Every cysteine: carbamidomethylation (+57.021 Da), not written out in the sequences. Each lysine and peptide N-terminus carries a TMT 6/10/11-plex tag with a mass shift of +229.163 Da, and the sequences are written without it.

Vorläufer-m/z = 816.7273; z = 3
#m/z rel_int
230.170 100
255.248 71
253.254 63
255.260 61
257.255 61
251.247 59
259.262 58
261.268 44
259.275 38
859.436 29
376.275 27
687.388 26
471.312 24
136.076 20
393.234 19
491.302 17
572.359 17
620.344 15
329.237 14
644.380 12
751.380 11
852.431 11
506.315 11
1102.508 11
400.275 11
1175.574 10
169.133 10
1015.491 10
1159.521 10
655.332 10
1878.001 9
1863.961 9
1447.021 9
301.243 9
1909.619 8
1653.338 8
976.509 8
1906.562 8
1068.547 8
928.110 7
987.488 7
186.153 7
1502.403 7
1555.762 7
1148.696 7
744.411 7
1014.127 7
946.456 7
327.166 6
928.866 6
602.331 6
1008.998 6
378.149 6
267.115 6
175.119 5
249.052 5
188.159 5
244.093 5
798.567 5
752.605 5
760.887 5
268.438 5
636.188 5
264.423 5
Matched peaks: 376.28 = y1; 491.30 = y2; 620.34 = y3; 751.38 = y4; 852.43 = y5; 1015.49 = y6; 329.24 = b1; 400.28 = b2; 471.31 = b3; 572.36 = b4; 687.39 = b5; 744.41 = b6; 859.44 = b7; 987.49 = b8; 1102.51 = b9; 602.33 = y3-H2O; 301.24 = a1; 136.08 = imm. Y; 230.17 = whole tag
Peptide candidates:
1. VAATDGDQDTVMYTMEDK (high)
Mods: only the fixed ones; Calculated mass: 2447.1602 Da; Error: -0.0 ppm; Explained intensity: 34%; Backbone bonds with an ion: 15 of 17; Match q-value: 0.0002; Protein: Protocadherin Fat 4 (MGAL_10B050667, A0A8B6C553); Protein positions: 693-710; Neutral mass: 2447.160 Da

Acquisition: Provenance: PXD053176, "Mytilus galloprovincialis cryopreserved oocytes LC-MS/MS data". The origin of the sample is Mytilus galloprovincialis. The sample: material: oocytes; multiplexed conditions: seawater control, DMSO 1.5 M, ethylene glycol 1.5 M, each cryoprotectant with flash freezing or monitored slow freezing; fraction: 3. The protease used was trypsin. Acquisition instrument: LTQ Orbitrap Elite.